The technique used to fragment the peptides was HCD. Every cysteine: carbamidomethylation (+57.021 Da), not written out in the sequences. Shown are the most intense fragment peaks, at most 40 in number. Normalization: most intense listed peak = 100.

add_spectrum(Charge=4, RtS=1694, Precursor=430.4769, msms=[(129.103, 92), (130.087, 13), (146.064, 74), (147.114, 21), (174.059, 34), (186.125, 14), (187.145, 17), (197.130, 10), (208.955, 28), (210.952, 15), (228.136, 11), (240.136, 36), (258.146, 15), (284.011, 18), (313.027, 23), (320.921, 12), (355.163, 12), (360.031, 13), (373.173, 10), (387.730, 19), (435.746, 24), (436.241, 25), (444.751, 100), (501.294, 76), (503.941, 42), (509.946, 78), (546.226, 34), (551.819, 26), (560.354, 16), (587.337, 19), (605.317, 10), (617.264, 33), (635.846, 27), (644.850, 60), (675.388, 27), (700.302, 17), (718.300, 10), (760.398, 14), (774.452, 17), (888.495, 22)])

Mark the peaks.
147.11: y1 +K, 560.35: y4 +RKE, 675.39: y5 +D, 774.45: y6 +V, 387.73: y6^2+, 888.50: y7 +N, 444.75: y7^2+, 501.29: y8^2+ +L, 551.82: y9^2+ +T, 587.34: y10^2+ +A, 644.85: y11^2+ +D, 174.06: b1 +[+42.0106]-M, 546.23: b4 +EKD, 617.26: b5 +A, 129.10: y1-H2O, 130.09: y1-NH3, 258.15: y2-H2O, 435.75: y7-H2O^2+, 436.24: y7-NH3^2+, 635.85: y11-H2O^2+, 700.30: b6-H2O, 146.06: a1, 228.14: internal LN, 355.16: internal EKD-H2O, 373.17: internal EKD

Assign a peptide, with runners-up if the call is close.
* [+42.0106]-MEKDATLNVDRKEK | 99%

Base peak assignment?
For m/z 444.751, the assignment is y7^2+: the last 7 residues (NVDRKEK), charge 2+.

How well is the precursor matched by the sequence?
With a calculated m/z of 430.4740, the error comes to +6.7 ppm.

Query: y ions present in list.
y1, y4, y5, y6, y7, y8, y9, y10 and y11.

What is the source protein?
Rho GTPase-activating protein 7 (DLC1, Q96QB1), residues 44 to 57.